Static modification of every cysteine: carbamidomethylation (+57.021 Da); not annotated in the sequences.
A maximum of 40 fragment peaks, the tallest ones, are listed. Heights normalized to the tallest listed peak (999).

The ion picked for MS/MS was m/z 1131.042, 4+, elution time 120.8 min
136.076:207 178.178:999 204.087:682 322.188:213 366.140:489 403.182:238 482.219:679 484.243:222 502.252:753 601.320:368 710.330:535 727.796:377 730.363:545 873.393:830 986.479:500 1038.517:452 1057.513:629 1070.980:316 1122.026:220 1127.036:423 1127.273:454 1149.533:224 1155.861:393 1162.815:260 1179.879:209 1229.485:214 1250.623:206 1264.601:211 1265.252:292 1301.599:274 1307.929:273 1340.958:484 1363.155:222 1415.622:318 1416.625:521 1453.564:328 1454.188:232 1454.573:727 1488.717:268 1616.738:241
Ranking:
1. VSDTVVEPYNATLSVHQLVENTDETYSIDN[Deamidated]EALYDICFR [possible, 50%]
2. VSDTVVEPYNATLSVHQLVENTDETYSIDNEALYDICFR picked at isotope +1 [unlikely, 30%]
3. something unlisted [unlikely, 20%]
What each peak is, taking the likeliest candidate: y2 +FR (322.188), y3 +C (482.219), y5 +DI (710.330), y6 +Y (873.393), y7 +L (986.479), y8 +A (1057.513), y11 +DN[Deamidated]E (1416.625), y13 +SI (1616.738), b4 (403.182), b5 +V (502.252), b6 +V (601.320), b7 +E (730.363), b5-H2O (484.243), b25-NH3 2+ (1363.155), immonium Y (136.076)

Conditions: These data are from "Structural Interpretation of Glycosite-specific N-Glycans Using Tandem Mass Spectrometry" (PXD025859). The study develops StrucGP, an algorithm for interpreting site-specific N-glycan structures on intact glycopeptides from tandem mass spectra. Intact glycopeptides from mouse brain, Drosophila cells and a mixture of four standard glycoproteins were analysed, using different combinations of desalting and enrichment columns and exoglycosidase digestions (sialidase, fucosidase, hexosaminidase, galactosidase) to validate the structure assignments. The sample: organism: Mus musculus; material: brain; treatment: sialidase. The proteins were cleaved with trypsin. The fragmentation method was HCD, and the measurements were made on Orbitrap Fusion Lumos.